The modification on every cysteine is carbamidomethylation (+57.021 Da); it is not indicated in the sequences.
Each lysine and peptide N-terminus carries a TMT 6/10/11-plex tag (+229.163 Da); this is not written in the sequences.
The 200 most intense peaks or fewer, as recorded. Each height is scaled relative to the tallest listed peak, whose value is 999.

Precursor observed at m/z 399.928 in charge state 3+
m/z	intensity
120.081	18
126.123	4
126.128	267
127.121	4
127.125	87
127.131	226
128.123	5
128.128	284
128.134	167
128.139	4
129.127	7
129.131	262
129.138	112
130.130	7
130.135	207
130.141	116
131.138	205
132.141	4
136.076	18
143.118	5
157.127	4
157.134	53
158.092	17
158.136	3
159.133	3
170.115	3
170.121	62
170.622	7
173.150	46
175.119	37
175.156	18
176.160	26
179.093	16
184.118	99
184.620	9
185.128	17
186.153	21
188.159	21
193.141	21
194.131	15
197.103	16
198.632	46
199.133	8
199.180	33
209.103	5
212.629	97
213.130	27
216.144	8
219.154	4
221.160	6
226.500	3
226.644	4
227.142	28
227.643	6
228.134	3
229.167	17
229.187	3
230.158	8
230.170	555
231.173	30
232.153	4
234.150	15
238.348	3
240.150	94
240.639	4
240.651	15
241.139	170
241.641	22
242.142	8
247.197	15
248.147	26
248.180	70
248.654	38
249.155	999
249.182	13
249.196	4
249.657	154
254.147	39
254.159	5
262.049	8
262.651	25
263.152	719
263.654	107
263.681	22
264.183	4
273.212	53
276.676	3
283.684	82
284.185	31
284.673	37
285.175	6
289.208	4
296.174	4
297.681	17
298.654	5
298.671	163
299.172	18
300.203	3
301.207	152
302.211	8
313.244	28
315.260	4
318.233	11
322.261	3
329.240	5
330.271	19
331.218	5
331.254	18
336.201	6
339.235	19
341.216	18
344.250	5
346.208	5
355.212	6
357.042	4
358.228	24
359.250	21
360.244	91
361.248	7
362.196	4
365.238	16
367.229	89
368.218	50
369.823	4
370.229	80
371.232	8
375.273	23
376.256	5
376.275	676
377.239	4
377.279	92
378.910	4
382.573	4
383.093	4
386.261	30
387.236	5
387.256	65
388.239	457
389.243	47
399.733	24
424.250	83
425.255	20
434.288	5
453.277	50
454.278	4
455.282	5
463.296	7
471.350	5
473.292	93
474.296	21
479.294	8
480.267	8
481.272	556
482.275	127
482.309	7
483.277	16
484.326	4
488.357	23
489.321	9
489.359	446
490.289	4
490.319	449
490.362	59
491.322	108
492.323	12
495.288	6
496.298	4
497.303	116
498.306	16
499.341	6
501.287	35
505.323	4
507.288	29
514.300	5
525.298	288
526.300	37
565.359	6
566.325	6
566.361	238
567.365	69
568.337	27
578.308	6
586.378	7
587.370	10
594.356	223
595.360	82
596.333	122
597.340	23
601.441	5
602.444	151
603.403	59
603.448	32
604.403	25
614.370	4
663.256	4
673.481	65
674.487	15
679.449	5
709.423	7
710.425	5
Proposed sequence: ASHALIK (0.99)
Mods: only the fixed ones
Formula: C49[13C]8H98N12[15N]2O13
Monoisotopic mass: 1196.7647 Da
Cleavages seen: 6 of 6
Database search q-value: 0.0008
Source protein: Unconventional myosin-Ib (MYO1B, O43795)
Peak annotations: {"263.152": "b3²⁺", "376.275": "y1", "230.170": "tag ion", "388.239": "b2", "489.359": "y2", "525.298": "b3", "128.128": "reporter", "126.128": "reporter", "129.131": "reporter", "127.131": "reporter", "130.135": "reporter", "131.138": "reporter", "128.134": "reporter", "298.671": "b4²⁺", "301.207": "b1", "602.444": "y3", "596.333": "b4", "130.141": "reporter", "497.303": "a3", "129.138": "reporter", "263.654": "b3²⁺ 13C", "377.279": "y1 13C", "360.244": "a2", "127.125": "reporter", "370.229": "b2-H2O", "673.481": "y4", "490.362": "y2 13C", "273.212": "a1", "157.134": "int(AL-CO)", "389.243": "b2 13C", "254.147": "b3-H2O²⁺", "526.300": "b3 13C", "603.448": "y3 13C", "231.173": "tag ion 13C", "507.288": "b3-H2O", "568.337": "a4", "597.340": "b4 13C", "359.250": "y1-NH3", "299.172": "b4²⁺ 13C", "185.128": "int(AL)", "498.306": "a3 13C", "674.487": "y4 13C", "371.232": "b2-H2O 13C", "302.211": "b1 13C", "361.248": "a2 13C", "129.127": "reporter", "709.423": "b5", "130.130": "reporter", "355.212": "b5²⁺", "471.350": "y2-H2O", "209.103": "int(HA)", "128.123": "reporter", "710.425": "b5 13C", "346.208": "b5-H2O²⁺", "132.141": "reporter 13C", "126.123": "reporter", "128.139": "reporter", "127.121": "reporter", "158.136": "int(AL-CO) 13C"}

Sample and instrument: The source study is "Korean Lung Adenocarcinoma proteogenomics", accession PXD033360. The sample was prepared from Homo sapiens. Conditions of this sample: material: lung tissue; clinical group: never-smoker lung adenocarcinoma without EGFR or ALK alteration; extract: tryptic peptides, high-pH reversed-phase fraction, global proteome; fraction: 14. Proteolysis was carried out with trypsin. Tandem mass spectra were obtained on Q Exactive by means of HCD fragmentation.